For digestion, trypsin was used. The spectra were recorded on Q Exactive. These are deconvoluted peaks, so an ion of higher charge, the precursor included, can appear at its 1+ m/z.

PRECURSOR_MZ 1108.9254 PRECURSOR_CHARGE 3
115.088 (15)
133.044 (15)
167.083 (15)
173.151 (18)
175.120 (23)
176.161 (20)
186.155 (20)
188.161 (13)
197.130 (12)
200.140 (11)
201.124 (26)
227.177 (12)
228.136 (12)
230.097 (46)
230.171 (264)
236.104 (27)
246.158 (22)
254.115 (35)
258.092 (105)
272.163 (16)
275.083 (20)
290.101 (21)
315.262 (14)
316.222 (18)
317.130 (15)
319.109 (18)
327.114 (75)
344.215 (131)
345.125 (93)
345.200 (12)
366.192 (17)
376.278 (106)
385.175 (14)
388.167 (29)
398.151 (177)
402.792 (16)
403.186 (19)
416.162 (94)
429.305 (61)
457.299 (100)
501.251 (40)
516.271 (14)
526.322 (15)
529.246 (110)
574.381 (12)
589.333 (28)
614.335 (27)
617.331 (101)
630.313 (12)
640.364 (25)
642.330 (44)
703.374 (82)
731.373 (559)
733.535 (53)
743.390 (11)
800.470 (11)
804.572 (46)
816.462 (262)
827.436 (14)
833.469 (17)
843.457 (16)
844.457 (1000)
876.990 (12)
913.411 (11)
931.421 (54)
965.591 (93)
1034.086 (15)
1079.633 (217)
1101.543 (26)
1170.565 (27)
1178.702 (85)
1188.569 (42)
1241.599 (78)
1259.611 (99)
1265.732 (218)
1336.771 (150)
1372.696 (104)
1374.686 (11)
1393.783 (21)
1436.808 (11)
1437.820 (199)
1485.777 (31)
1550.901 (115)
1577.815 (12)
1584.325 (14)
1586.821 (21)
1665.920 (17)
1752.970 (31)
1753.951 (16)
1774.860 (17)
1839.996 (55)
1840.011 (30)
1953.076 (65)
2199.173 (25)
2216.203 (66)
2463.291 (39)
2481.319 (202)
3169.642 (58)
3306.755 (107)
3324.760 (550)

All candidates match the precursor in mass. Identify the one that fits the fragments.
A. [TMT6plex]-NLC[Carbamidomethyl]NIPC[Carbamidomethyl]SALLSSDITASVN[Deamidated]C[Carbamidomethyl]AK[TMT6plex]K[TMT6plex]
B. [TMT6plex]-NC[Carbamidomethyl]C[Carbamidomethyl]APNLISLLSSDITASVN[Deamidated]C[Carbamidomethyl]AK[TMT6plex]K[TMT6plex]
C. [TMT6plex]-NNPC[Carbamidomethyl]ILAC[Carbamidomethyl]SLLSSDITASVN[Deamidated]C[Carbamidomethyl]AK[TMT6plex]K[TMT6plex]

Candidate A, [TMT6plex]-NLC[Carbamidomethyl]NIPC[Carbamidomethyl]SALLSSDITASVN[Deamidated]C[Carbamidomethyl]AK[TMT6plex]K[TMT6plex]. b and y ions that find a matching peak: 28 for A, 21 for B and 21 for C.

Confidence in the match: 95%
Annotated peaks: 376.278 y1 | 733.535 y2 | 804.572 y3 | 402.792 y3^2+ | 1079.633 y5 | 1178.702 y6 | 1265.732 y7 | 1336.771 y8 | 1437.820 y9 | 1550.901 y10 | 1665.920 y11 | 833.469 y11^2+ | 1752.970 y12 | 876.990 y12^2+ | 1839.996 y13 | 1953.076 y14 | 2481.319 y19 | 344.215 b1 | 457.299 b2 | 617.331 b3 | 731.373 b4 | 844.457 b5 | 1101.543 b7 | 1188.569 b8 | 1259.611 b9 | 1372.696 b10 | 1485.777 b11 | 1774.860 b14 | 2463.291 y19-H2O | 827.436 b5-NH3 | 1170.565 b8-H2O | 1241.599 b9-H2O | 316.222 a1 | 429.305 a2 | 589.333 a3 | 703.374 a4 | 816.462 a5 | 3324.760 prec | 200.140 int(NI-CO) | 201.124 int(LS) | 227.177 int(LL) | 228.136 int(NI) | 230.097 int(PC[Carbamidomethyl]-CO) | 258.092 int(PC[Carbamidomethyl]) | 272.163 int(SAL) | 275.083 int(C[Carbamidomethyl]N) | 290.101 int(SSD) | 319.109 int(C[Carbamidomethyl]SA) | 327.114 int(PC[Carbamidomethyl]S-H2O) | 345.125 int(PC[Carbamidomethyl]S) | 388.167 int(LC[Carbamidomethyl]N) | 403.186 int(LSSD) | 416.162 int(PC[Carbamidomethyl]SA) | 501.251 int(LC[Carbamidomethyl]NI) | 529.246 int(PC[Carbamidomethyl]SAL) | 642.330 int(PC[Carbamidomethyl]SALL) | 133.044 immonium C(cam) | 230.171 intact tag